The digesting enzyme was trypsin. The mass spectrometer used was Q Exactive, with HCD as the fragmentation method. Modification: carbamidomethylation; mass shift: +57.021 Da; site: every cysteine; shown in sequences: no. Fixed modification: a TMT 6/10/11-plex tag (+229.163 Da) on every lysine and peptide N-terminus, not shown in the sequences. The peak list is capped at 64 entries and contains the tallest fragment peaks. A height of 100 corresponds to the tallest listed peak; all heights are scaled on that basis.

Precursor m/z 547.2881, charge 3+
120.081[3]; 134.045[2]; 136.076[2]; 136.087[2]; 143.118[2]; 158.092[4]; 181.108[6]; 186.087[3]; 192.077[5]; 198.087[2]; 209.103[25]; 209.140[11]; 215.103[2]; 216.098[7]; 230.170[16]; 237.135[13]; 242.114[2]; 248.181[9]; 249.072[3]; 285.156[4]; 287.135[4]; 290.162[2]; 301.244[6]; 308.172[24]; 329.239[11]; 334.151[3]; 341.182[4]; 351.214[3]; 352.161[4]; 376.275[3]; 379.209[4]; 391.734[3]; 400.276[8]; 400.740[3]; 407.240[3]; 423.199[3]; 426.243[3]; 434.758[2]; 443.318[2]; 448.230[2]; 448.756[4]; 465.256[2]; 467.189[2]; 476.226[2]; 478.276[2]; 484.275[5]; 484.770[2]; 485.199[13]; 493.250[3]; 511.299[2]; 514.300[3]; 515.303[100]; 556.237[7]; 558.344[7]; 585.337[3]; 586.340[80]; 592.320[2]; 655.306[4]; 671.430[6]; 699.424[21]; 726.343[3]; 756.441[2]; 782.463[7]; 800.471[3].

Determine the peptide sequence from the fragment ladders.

The precursor at m/z 547.2881, charge 3+, has a neutral mass of 1638.842 Da.

Beginning at water plus a proton (19.018), read the y ions from the C-terminus:
y1 134.045: +115.027 = D
y2 249.072: +115.027 = D
y4 485.199: +236.127 = possibly H + V
y5 556.237: +71.038 = A
y6 655.306: +99.069 = V
y7 726.343: +71.037 = A
Gap from the last y ion to MH+: 913.51 = residues not identified by this step

b ions: N-terminus first, starting mass one proton (1.007):
b1 329.239: +328.232 = V with the terminal +229.16
b2 400.276: +71.037 = A
b3 515.303: +115.027 = D
b4 586.340: +71.037 = A
b5 699.424: +113.084 = L/I
b6 800.471: +101.047 = T

Given the precursor mass, the b ion at 800.471 and the y ion at 726.343 break bonds that are 114.04 apart: N

From these steps alone: VADALTNAVA[gap 236.127]DD. L is written for L/I.

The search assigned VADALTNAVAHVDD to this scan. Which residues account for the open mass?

236.127: HV, 236.127 by calculation
Peptide mass: 1638.842 Da (calculated).

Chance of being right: 0.99
Peak identities:
- b3, 515.303
- b4, 586.340
- int. AH, 209.103
- int. VAH, 308.172
- b5, 699.424
- intact tag, 230.170
- y4, 485.199
- int. HV, 237.135
- b1, 329.239
- int. HV-CO, 209.140
- b2, 400.276
- int. TN, 216.098
- y5, 556.237
- a4, 558.344
- b6-H2O, 782.463
- int. AH-CO, 181.108
- a1, 301.244
- a5, 671.430
- int. NAV, 285.156
- int. HVD, 352.161
- int. AVAH, 379.209
- y6, 655.306
- int. TNA, 287.135
- int. NA-CO, 158.092
- int. VAHV, 407.240
- y2, 249.072
- int. AHVD, 423.199
- b6, 800.471
- int. NA, 186.087
- y7, 726.343
- y1, 134.045
- y4-H2O, 467.189
- int. VD, 215.103
- int. TN-H2O, 198.087